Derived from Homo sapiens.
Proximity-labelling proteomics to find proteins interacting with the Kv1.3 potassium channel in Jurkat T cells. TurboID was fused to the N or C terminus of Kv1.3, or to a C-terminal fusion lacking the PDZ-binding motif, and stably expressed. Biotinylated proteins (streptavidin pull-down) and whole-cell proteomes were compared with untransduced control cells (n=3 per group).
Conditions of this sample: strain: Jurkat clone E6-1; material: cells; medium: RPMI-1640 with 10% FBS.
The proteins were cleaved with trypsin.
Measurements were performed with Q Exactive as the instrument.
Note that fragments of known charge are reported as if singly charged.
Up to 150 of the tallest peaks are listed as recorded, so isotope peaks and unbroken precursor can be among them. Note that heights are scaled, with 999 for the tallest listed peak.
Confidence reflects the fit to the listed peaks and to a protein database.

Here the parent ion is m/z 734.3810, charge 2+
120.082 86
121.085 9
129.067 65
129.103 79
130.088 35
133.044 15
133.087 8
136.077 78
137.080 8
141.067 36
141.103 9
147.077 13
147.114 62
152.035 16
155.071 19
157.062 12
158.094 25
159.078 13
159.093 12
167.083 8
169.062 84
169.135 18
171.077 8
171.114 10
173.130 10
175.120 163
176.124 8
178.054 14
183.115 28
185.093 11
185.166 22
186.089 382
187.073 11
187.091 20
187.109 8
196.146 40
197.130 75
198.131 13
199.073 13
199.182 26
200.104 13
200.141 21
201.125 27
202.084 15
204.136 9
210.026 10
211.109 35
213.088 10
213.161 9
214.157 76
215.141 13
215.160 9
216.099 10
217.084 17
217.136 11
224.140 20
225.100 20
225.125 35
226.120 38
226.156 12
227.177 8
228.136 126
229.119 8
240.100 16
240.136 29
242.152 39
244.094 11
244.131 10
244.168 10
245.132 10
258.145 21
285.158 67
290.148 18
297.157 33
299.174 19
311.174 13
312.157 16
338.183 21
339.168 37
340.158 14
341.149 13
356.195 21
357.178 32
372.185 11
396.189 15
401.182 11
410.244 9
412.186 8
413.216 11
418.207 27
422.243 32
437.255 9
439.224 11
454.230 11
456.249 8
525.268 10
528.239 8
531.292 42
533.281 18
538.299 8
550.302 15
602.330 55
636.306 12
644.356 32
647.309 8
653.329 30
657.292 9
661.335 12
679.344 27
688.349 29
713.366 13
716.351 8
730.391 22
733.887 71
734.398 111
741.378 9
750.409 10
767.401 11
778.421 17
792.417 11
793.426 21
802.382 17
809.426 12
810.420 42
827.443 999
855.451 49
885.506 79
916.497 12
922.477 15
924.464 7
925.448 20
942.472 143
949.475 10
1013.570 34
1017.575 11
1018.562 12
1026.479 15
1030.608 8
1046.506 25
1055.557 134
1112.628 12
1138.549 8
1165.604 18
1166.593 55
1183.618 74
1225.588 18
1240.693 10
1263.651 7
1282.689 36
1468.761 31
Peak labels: 827.443: y7; 186.089: b2; 175.120: y1; 942.472: y8; 1055.557: y9; 228.136: int. QV; 169.062: b2-NH3; 214.157: int. QL-CO; 1183.618: y10; 285.158: b3; 1166.593: y10-NH3; 602.330: y5; 531.292: y4; 810.420: y7-NH3; 242.152: int. QL; 226.120: int. PQ; 1282.689: y11; 297.157: int. PQA; 357.178: int. QLD; 653.329: int. PQALQD; 201.125: int. LD-CO; 418.207: y3; 158.094: a2; 730.391: y6; 356.195: int. QVQ; 200.141: int. QV-CO; 925.448: y8-NH3; 187.091: b2 iso1; 290.148: y2; 1165.604: y10-H2O; 396.189: b4-NH3; 341.149: int. DPQ; 200.104: int. QA; 713.366: y6-NH3; 809.426: y7-H2O; 413.216: b4; 401.182: y3-NH3; 244.094: int. QD; 185.093: int. DP-CO; 454.230: int. QLDP; 216.099: int. QD-CO; 213.088: int. DP; 410.244: int. PQAL; 215.160: int. QL-CO iso1; 176.124: y1 iso1; 456.249: int. VQLD; 229.119: int. LD; 538.299: int. PQALQ; 412.186: int. DPQA; 924.464: y8-H2O
Peptide candidates:
- GQVQLDPQALQDR 0.99
Error: -0.2 ppm
Backbone bonds with an ion: 11 of 12
Organism: Homo sapiens
Stretches of unproven order: G1-Q2